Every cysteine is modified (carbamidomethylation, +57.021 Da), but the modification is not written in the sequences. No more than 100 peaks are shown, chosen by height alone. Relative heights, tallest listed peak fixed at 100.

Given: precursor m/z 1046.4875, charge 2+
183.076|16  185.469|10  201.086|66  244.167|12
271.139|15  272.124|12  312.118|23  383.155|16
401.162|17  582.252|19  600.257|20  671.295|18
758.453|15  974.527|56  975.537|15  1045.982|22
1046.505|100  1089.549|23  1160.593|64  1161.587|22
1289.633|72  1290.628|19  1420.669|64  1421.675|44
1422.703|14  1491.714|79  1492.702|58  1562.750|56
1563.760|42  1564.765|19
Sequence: AEEAAEAELMEAWASTARR (0.60)
Fragment matches:
183.076  b2-H2O
201.086  b2
272.124  int(EAA)
312.118  b3-H2O
383.155  b4-H2O
401.162  b4
1491.714  y13

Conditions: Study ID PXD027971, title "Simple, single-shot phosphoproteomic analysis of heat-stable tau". Organisms in this study: Macaca mulatta and Rattus norvegicus. The sample: material: dorsolateral prefrontal cortex; time: 19.5 years of age; age group: aged, low tau phosphorylation; extract: heat-stable fraction, total lysate (unenriched). Digestion: trypsin. Instrument = Q Exactive.